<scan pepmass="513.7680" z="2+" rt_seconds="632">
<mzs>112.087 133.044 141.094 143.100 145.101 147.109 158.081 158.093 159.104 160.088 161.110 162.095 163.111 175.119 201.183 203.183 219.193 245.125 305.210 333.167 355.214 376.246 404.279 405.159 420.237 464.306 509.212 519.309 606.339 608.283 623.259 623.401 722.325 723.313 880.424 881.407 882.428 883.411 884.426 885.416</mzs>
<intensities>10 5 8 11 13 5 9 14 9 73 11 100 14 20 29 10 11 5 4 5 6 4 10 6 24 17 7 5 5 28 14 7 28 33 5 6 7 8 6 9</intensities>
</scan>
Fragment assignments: 175.119 is y1 +R | 623.259 is y6 | 404.279 is b1 +[iTRAQ8plex]-V | 158.093 is y1-NH3 | 112.087 is immonium R-NH3 | 133.044 is immonium C(cam) | 305.210 is tag ion
Putative peptide: [iTRAQ8plex]-VSC[Carbamidomethyl]SGGR
Match confidence: 80%
Observed mass: 1025.521 Da

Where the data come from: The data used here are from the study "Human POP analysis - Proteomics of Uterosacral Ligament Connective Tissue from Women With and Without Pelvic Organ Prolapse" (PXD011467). Species of origin: Homo sapiens. Conditions of this sample: material: uterosacral ligament connective tissue. Proteins were proteolysed with trypsin. Instrument of acquisition: Q Exactive.